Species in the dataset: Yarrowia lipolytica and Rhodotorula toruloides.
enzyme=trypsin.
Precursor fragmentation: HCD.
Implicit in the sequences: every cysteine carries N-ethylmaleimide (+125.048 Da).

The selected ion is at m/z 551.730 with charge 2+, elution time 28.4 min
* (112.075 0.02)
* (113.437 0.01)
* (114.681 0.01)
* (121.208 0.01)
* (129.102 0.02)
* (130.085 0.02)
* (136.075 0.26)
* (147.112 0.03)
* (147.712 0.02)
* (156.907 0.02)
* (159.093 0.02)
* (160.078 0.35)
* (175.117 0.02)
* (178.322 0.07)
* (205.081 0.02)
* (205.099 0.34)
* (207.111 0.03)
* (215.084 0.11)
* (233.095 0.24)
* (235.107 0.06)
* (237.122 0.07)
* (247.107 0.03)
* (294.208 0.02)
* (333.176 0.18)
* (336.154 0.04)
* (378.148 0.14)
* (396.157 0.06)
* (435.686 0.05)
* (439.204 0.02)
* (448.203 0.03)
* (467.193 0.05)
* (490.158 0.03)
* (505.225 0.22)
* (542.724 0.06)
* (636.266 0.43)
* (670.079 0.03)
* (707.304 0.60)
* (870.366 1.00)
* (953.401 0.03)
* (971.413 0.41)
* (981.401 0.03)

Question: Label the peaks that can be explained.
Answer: y_1 +K 147.112; y_3 +GE 333.176; y_4 +D 448.203; y_5 +G 505.225; y_6 +M 636.266; y_7 +A 707.304; y_8 +Y 870.366; y_8++ 435.686; y_9 +T 971.413; b_2 +MT 233.095; b_3 +Y 396.157; b_4 +A 467.193; y_1-H2O 129.102; y_1-NH3 130.085; y_9-H2O 953.401; b_2-H2O 215.084; b_3-H2O 378.148; a_2 205.099; a_4 439.204; precursor-H2O++ 542.724; int YA-CO 207.111; int YA 235.107; int TYA 336.154; immonium Y 136.075

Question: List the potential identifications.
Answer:
1. MTYAMGDGEK	99%

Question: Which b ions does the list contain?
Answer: b2, b3 and b4.

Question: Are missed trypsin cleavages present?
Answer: It has none.